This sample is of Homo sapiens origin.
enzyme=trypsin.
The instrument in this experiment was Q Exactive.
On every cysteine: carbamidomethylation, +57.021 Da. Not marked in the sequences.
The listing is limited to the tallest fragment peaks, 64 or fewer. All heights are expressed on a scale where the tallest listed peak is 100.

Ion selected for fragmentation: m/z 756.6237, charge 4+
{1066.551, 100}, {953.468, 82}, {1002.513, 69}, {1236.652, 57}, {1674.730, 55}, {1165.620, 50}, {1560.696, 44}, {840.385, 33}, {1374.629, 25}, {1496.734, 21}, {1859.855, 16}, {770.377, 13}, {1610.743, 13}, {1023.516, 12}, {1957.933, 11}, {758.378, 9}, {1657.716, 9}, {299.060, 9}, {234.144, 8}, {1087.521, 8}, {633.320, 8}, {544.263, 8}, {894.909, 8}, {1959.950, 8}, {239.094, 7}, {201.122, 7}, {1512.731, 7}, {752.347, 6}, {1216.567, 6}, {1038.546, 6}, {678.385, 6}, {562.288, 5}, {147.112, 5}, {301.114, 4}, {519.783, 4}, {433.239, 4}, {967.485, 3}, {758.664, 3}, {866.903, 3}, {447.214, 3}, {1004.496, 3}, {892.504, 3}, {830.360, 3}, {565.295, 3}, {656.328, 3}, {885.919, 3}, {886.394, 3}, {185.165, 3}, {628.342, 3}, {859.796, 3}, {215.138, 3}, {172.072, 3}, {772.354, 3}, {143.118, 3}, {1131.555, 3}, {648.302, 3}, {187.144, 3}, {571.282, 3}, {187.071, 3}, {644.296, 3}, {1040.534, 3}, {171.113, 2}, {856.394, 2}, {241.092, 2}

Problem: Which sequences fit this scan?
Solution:
1. DADLRPGDIIVAINGESAEGM(+15.99)LHAEAQSK	confident

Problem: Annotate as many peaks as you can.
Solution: {"y1": 147.112, "y2": 234.144, "y4": 433.239, "y5": 562.288, "y6": 633.320, "y7": 770.377, "y10": 1087.521, "y10++": 544.263, "y11": 1216.567, "y12++": 644.296, "y13": 1374.629, "y14++": 752.347, "y15": 1560.696, "y16": 1674.730, "y19": 1957.933, "b2": 187.071, "b5": 571.282, "b8": 840.385, "b9": 953.468, "b10": 1066.551, "b11": 1165.620, "b12": 1236.652, "y10-CH4SO": 1023.516, "y16-CH4SO": 1610.743, "y16-NH3": 1657.716, "internal VA-CO": 143.118, "internal VA": 171.113, "internal NG": 172.072, "internal NGE": 301.114}

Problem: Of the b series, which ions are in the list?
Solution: b2, b5, b8, b9, b10, b11 and b12.

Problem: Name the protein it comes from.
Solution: PDZ and LIM domain protein 2 (PDLIM2, Q96JY6), residues 40 to 68.

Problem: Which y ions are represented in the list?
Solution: y1, y2, y4, y5, y6, y7, y10, y11, y12, y13, y14, y15, y16 and y19.

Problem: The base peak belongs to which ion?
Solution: The signal at m/z 1066.551 is annotated b10: the first 10 residues (DADLRPGDII), charge 1+.